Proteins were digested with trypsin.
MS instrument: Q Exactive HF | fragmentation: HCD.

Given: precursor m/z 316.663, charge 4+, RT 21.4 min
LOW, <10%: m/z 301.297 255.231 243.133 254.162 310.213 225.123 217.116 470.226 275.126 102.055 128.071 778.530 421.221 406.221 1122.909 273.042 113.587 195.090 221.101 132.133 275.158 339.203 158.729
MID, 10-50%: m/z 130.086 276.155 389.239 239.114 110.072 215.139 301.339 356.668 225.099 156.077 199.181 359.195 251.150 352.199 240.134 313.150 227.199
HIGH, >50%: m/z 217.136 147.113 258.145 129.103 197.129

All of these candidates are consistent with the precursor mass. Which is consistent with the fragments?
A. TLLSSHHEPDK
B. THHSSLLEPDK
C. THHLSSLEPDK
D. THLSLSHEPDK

Answer: D

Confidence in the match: 0.99
Marked peaks: 102.055 (immonium E), 110.072 (immonium H), 129.103 (y1-H2O), 130.086 (y1-NH3), 147.113 (y1), 221.101 (b2-H2O), 239.114 (b2), 313.150 (y5 2+), 352.199 (b3), 356.668 (y6 2+), 359.195 (y3), 421.221 (b4-H2O), 470.226 (y4-H2O)